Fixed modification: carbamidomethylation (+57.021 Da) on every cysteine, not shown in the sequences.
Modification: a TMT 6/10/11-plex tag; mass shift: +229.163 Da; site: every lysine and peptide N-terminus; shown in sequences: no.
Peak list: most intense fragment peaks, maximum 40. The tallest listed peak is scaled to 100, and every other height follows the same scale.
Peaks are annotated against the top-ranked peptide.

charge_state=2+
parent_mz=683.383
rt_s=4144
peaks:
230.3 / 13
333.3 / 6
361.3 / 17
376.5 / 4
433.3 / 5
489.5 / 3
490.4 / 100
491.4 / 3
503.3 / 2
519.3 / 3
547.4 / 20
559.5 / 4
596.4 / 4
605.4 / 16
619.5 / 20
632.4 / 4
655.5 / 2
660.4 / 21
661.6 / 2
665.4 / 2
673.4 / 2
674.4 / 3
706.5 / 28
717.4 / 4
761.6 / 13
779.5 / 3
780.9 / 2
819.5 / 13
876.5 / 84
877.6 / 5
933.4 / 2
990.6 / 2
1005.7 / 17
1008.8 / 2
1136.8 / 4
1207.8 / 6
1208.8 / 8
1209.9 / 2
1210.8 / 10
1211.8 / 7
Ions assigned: y1 +K 376.5 | y3 +EN 619.5 | y4 +C 779.5 | y5 +P 876.5 | b6 990.6 | a3 559.5 | y2 or b2 490.4 | precursor-H2O++ 674.4 | y5 13C 877.6
Candidates, best first: {"FLPCENK": "70%"}
Measured neutral mass: 1364.751 Da

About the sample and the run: Material from Mus musculus was analysed. Experimental condition: strain: Diversity Outbred; material: heart; mixed in run: 10 mice of ages 6, 12 and 18 months, both sexes. Enzymatic digestion was performed using trypsin. The peptide ions were fragmented by CID; the mass spectrometer was Orbitrap Fusion. Fragments were measured at unit resolution, so match them within 0.5 m/z.